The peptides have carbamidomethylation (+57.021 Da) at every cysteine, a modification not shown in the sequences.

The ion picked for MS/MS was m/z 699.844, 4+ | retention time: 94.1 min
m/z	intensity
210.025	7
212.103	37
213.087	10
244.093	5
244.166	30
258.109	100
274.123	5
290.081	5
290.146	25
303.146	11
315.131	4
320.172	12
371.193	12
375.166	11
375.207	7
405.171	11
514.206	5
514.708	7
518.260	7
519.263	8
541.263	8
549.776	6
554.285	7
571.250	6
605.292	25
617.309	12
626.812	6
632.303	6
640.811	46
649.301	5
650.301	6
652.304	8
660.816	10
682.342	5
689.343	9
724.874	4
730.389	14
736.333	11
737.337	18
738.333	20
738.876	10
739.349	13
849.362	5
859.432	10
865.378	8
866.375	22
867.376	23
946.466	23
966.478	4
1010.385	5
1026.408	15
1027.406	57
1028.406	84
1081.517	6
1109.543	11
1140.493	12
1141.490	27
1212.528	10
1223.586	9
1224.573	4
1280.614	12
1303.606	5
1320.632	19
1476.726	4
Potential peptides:
- YRPHQNGIDQAPVPNYSEINQMPK (0.99)
Modifications: none
Elemental formula: C122H186N36O38S
Share of listed intensity explained: 34%
Protein's organism: Leishmania tarentolae
Observed mass: 2795.347 Da
Order not fixed by the main ion series: Y1-R2, P3-H4, N6-D9, N15-Y16, N20-Q21, P23-K24
Interpreted peaks:
ion	m/z
y2	244.166
y3	375.207
y5	617.309
y6	730.389
y7	859.432
y8	946.466
y10	1223.586
y11	1320.632
y11^2+	660.816
b2	320.172
b4	554.285
b5	682.342
b9	1081.517
b9^2+	541.263
b10^2+	605.292
b11	1280.614
b11^2+	640.811
b12^2+	689.343
b13	1476.726
b13^2+	738.876
y11-NH3	1303.606
y11-NH3^2+	652.304
b2-NH3	303.146
b11-NH3^2+	632.303
int(DQA)	315.131
int(PNY)	375.166
Likely also present: DAALCESMLDDR (2+), giving b3 258.109, y2 290.146, b4 371.193, y3 405.171, y4 518.260, y5 649.301, y6 736.333, y7 865.378

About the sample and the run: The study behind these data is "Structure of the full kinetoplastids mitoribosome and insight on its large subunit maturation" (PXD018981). Organisms in this study: Leishmania tarentolae and Trypanosoma cruzi cruzi. Protease: trypsin. Mass spectrometer: Q Exactive.